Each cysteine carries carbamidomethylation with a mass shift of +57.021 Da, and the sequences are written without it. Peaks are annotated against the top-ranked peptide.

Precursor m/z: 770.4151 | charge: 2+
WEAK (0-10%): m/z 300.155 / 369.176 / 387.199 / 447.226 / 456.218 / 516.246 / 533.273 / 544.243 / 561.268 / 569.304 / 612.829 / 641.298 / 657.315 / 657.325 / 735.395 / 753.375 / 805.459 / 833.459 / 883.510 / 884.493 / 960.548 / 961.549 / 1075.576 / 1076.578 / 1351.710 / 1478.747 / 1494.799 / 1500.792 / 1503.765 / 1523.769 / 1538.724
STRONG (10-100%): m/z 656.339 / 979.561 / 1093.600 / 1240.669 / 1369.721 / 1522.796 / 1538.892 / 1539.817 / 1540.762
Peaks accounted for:
979.561: y9
1539.817: parent
1093.600: y10
656.339: y6
1240.669: y11
1369.721: y12
544.243: b5-NH3
961.549: y9-H2O
300.155: b3
569.304: y5
456.218: y4
1076.578: y10-NH3
561.268: b5
447.226: b4
1351.710: y12-H2O
533.273: a5
884.493: b8
641.298: b6-NH3
Candidates, best first:
  GLEFNPLLSIDGHK, 0.99
Formula: C70H110N18O21 | Monoisotopic mass: 1538.8093 Da | Error: +4.1 ppm | Protein match: Aerolysin family beta-barrel pore-forming toxin (D1632_11525, A0A3M7L8C0) | Residues: 104-117 | Organism: Chryseobacterium nematophagum | Precursor neutral mass: 1538.816 Da | Termini: one end was not made by the enzyme | Residues whose order the peaks leave open: G1-L2, P6-L8, D11-K14

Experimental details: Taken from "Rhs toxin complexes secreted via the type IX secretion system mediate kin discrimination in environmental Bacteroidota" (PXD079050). The sample analysed here came from Chryseobacterium nematophagum. Digest: trypsin. Data acquired on timsTOF HT.